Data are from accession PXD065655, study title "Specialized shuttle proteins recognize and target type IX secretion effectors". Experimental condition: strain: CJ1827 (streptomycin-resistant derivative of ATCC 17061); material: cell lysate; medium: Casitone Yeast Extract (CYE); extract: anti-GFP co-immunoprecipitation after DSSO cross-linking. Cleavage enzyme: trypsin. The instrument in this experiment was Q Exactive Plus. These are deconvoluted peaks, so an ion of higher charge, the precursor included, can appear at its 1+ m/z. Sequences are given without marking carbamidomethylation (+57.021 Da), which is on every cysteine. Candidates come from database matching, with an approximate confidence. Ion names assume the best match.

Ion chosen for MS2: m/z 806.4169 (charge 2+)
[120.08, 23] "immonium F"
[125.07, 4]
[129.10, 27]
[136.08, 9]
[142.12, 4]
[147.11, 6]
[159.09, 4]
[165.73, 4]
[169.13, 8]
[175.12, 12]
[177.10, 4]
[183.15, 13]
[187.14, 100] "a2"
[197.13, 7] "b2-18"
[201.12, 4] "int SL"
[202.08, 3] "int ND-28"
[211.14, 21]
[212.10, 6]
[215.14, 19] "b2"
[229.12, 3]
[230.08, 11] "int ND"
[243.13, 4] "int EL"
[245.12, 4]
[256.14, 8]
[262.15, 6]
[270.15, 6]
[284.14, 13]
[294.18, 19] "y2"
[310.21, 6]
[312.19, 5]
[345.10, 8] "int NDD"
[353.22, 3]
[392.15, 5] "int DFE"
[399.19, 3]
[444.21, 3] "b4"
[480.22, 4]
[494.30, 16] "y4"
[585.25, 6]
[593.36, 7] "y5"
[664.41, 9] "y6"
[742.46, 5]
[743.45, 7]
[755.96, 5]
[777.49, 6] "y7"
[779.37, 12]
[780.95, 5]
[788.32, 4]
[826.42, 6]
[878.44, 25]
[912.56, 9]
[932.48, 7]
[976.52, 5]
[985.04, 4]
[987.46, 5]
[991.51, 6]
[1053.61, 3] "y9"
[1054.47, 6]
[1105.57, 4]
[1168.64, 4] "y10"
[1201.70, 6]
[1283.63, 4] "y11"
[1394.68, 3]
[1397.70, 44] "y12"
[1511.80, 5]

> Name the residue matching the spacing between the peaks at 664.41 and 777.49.
The residue mass of leucine or isoleucine (L/I) is 113.08, which matches the gap of 113.08.

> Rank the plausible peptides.
TINDDFELAVSLKF
Reliability: near certain

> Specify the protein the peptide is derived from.
Polyisoprenoid-binding protein YceI (SAMN05444388_102461, A0A1M5JBP9), residues 175 to 188.

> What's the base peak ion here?
What appears at m/z 187.14 is a2, namely the first 2 residues (TI), charge 1+, minus CO.

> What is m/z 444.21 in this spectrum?
What appears at m/z 444.21 is b4, namely the first 4 residues (TIND), charge 1+.